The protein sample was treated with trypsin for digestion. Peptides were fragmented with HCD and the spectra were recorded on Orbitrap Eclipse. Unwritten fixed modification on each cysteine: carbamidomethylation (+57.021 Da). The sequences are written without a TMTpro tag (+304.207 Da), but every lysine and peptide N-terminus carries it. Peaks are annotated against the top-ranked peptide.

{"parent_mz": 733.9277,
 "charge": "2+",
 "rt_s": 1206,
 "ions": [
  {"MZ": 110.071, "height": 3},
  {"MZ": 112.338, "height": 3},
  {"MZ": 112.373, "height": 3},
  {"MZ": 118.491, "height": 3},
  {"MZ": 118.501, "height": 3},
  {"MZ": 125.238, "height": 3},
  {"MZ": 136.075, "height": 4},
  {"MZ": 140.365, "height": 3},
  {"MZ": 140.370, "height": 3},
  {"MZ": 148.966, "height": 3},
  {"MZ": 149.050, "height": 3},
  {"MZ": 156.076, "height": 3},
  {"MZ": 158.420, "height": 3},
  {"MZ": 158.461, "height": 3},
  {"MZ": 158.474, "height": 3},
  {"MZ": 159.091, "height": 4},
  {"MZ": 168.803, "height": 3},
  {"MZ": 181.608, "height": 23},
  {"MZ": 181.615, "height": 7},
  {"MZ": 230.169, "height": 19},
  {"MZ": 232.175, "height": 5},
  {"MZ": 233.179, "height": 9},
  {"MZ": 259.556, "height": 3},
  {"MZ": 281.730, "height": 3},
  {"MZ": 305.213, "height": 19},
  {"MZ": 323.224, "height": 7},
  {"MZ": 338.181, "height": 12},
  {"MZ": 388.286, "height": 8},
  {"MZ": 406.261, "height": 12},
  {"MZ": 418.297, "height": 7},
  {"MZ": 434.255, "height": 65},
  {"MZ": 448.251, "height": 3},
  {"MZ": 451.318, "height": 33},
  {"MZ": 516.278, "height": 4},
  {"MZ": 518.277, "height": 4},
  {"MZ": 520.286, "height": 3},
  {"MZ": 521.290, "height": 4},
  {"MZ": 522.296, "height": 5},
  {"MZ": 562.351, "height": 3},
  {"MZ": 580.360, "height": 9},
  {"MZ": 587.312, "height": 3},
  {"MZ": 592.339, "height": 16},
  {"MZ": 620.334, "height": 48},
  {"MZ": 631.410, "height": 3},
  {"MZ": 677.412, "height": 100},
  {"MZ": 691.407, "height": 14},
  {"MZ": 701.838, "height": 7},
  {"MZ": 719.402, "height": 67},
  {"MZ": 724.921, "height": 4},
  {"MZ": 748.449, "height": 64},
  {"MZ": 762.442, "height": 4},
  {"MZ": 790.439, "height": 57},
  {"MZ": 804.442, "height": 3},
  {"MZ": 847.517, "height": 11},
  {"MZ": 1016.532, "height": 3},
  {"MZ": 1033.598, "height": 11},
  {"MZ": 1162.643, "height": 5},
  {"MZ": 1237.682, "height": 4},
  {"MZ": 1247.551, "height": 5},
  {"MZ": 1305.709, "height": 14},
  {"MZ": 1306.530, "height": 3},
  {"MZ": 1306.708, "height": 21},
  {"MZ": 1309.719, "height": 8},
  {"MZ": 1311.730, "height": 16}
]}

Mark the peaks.
- y1, 451.318
- y2, 580.360
- y3, 677.412
- y4, 748.449
- y5, 847.517
- y6, 1033.598
- b1, 434.255
- b2, 620.334
- b3, 719.402
- b4, 790.439
- b6, 1016.532
- y2-H2O, 562.351
- a1, 406.261
- a2, 592.339
- a3, 691.407
- a4, 762.442
- p-H2O++, 724.921
- immonium W, 159.091
- intact tag, 305.213

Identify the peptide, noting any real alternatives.
1. EWVAPEK | 99%